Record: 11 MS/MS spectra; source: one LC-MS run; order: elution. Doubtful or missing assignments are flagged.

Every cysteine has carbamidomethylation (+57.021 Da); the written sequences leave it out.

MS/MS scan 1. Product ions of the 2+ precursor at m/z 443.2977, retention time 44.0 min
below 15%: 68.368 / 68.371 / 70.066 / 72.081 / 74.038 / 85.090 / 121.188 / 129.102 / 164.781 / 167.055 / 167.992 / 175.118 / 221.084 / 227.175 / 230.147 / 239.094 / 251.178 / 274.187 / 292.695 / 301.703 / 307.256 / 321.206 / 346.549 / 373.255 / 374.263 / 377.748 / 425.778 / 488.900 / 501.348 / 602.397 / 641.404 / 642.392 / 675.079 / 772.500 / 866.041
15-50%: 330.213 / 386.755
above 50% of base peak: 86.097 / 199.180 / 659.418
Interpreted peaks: 175.12 -> y1 | 274.19 -> y2 | 373.26 -> y3 | 501.35 -> y4 | 251.18 -> y4++ | 602.40 -> y5 | 301.70 -> y5++ | 659.42 -> y6 | 330.21 -> y6++ | 772.50 -> y7 | 386.76 -> y7++ | 227.18 -> b2 | 292.70 -> y5-H2O++ | 641.40 -> y6-H2O | 642.39 -> y6-NH3 | 321.21 -> y6-H2O++ | 377.75 -> y7-H2O++ | 199.18 -> a2 | 230.15 -> internal TK | 72.08 -> immonium V | 86.10 -> immonium L/I
Candidates:
* LLGTKVVR, 99%

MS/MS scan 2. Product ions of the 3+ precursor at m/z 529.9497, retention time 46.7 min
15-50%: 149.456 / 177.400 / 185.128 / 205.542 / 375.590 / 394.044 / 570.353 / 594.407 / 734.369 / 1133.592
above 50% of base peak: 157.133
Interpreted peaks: 734.37 -> y7 | 1133.59 -> y11 | 185.13 -> b2 | 157.13 -> a2
Candidates:
* ALAAQQASLGSAKDEK, 60%
* another sequence or form, 40%

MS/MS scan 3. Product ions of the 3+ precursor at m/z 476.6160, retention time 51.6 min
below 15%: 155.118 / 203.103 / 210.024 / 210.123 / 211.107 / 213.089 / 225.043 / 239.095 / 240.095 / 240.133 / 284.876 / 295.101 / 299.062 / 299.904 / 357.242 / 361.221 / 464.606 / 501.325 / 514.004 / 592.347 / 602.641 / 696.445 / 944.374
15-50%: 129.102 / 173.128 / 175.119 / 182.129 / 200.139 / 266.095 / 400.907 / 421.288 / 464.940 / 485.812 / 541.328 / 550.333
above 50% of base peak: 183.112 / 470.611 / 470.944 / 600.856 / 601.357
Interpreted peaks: 175.12 -> y1 | 501.33 -> y4 | 357.24 -> y6++ | 421.29 -> y7++ | 485.81 -> y8++ | 550.33 -> y9++ | 600.86 -> y10++ | 400.91 -> y10+++ | 696.45 -> y6-NH3 | 541.33 -> y9-H2O++ | 592.35 -> y10-NH3++ | 210.12 -> b2-H2O | 211.11 -> b2-NH3 | 200.14 -> a2 | 470.61 -> precursor-H2O+++ | 470.94 -> precursor-NH3+++ | 601.36 -> y10++ isotope
Candidates:
* QVTEEKLVAVRR, 99%

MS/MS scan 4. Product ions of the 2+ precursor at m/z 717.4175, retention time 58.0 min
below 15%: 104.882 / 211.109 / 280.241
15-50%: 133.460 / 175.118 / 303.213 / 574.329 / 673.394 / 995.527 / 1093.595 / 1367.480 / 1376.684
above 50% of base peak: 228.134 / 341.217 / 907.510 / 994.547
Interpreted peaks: 175.12 -> y1 | 303.21 -> y2 | 574.33 -> y5 | 673.39 -> y6 | 907.51 -> y8 | 994.55 -> y9 | 228.13 -> b2 | 341.22 -> b3 | 211.11 -> b2-NH3
Candidates:
* LNLVSPHVAAEKR, 99%

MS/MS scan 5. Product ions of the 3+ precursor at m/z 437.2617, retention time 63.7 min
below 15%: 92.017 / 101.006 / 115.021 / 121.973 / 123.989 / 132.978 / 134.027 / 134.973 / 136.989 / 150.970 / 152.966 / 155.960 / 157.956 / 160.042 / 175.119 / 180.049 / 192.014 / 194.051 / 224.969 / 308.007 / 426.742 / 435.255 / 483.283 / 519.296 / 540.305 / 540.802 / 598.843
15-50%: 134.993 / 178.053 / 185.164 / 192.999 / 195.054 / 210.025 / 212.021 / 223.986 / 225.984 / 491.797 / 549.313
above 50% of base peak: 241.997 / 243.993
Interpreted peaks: 175.12 -> y1 | 435.26 -> y7++ | 491.80 -> y8++ | 549.31 -> y9++ | 598.84 -> y10++ | 426.74 -> y7-NH3++ | 483.28 -> y8-NH3++ | 540.31 -> y9-H2O++ | 540.80 -> y9-NH3++ | 185.16 -> a2
Candidates:
* LVDLPGVERRR, 99%

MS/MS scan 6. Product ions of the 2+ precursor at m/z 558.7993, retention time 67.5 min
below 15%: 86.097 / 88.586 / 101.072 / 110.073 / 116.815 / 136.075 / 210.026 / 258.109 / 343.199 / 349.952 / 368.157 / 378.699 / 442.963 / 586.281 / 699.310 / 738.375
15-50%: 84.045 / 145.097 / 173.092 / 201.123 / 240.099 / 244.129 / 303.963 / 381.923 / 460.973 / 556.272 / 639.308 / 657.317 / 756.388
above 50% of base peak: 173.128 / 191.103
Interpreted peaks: 191.10 -> y2 | 201.12 -> b2 | 586.28 -> b5 | 657.32 -> b6 | 756.39 -> b7 | 173.09 -> y2-H2O | 244.13 -> y3-H2O | 343.20 -> y4-H2O | 639.31 -> b6-H2O | 738.38 -> b7-H2O | 173.13 -> a2 | 240.10 -> internal EQ-H2O | 258.11 -> internal EQ | 84.05 -> immonium E-H2O | 101.07 -> immonium Q
Candidates:
* TVEQQAVVATA, 99%

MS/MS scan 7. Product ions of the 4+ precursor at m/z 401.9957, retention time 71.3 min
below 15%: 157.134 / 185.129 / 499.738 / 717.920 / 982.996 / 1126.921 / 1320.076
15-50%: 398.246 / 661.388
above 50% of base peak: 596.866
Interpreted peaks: 596.87 -> y10++ | 398.25 -> y10+++ | 661.39 -> y11++ | 717.92 -> y12++ | 157.13 -> internal AL-CO | 185.13 -> internal AL
Candidates:
* VALEPQLRKLPQGR, 60%
* another sequence or form, 40%

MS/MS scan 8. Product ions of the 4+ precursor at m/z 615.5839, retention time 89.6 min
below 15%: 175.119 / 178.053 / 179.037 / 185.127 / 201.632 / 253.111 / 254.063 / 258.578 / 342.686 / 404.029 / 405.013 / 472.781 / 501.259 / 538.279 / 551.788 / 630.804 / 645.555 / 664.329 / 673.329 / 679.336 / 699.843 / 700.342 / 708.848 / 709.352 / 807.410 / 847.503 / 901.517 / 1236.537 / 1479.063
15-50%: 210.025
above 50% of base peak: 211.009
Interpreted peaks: 175.12 -> y1 | 201.63 -> y3++ | 501.26 -> y8++ | 551.79 -> y9++ | 673.33 -> y11++ | 708.85 -> y12++ | 538.28 -> y14+++ | 185.13 -> b2 | 847.50 -> b8 | 472.78 -> b9++ | 664.33 -> y11-H2O++ | 699.84 -> y12-H2O++ | 700.34 -> y12-NH3++ | 709.35 -> y12++ isotope
Candidates:
* IALLHGLEPVANETAQERDARR, 90%

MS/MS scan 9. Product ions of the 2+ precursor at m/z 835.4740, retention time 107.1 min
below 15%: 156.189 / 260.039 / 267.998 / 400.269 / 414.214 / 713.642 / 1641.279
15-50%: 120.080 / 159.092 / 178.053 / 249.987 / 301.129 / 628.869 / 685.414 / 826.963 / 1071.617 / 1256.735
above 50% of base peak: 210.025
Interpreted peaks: 400.27 -> y3 | 1071.62 -> y9 | 1256.74 -> y11 | 628.87 -> y11++ | 685.41 -> y12++ | 301.13 -> b2 | 414.21 -> b3 | 826.96 -> precursor-NH3++ | 159.09 -> immonium W
Candidates:
* WNIGKELNTLTKPR, 90%

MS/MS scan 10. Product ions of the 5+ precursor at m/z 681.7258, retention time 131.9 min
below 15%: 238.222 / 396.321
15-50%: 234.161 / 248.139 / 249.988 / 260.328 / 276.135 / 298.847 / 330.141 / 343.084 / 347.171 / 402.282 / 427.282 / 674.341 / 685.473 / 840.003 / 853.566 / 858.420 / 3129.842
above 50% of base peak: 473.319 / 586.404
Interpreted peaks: 402.28 -> y3 | 473.32 -> y4 | 586.40 -> y5 | 685.47 -> y6 | 853.57 -> y8 | 427.28 -> y8++ | 276.14 -> b2 | 347.17 -> b3 | 330.14 -> b3-NH3 | 248.14 -> a2
Candidates:
* QFAQEAMYMERYAEHDFDTTSPAVLAVKR, 90%

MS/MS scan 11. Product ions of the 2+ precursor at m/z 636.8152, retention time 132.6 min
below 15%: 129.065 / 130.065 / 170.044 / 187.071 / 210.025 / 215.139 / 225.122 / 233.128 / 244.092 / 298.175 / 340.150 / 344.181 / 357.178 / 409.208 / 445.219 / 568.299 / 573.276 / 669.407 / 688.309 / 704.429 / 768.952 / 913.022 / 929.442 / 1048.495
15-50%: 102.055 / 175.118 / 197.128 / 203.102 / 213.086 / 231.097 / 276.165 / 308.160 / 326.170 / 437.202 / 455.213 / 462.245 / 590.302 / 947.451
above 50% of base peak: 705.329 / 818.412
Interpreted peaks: 175.12 -> y1 | 276.17 -> y2 | 462.25 -> y3 | 590.30 -> y4 | 705.33 -> y5 | 818.41 -> y6 | 947.45 -> y7 | 1048.50 -> y8 | 225.12 -> b2 | 326.17 -> b3 | 455.21 -> b4 | 568.30 -> b5 | 445.22 -> y3-NH3 | 573.28 -> y4-NH3 | 688.31 -> y5-NH3 | 929.44 -> y7-H2O | 308.16 -> b3-H2O | 437.20 -> b4-H2O | 197.13 -> a2 | 298.18 -> a3 | 203.10 -> internal TE-CO | 213.09 -> internal TE-H2O | 215.14 -> internal IT | 231.10 -> internal TE | 244.09 -> internal DQ | 344.18 -> internal ITE | 357.18 -> internal IDQ | 102.06 -> immonium E
Candidates:
* (pyro)-QITEIDQWTR, 99%

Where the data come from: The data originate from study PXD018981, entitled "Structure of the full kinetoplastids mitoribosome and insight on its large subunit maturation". Species listed for the study: Leishmania tarentolae and Trypanosoma cruzi cruzi. The protease used was trypsin. Mass spectrometer: Q Exactive.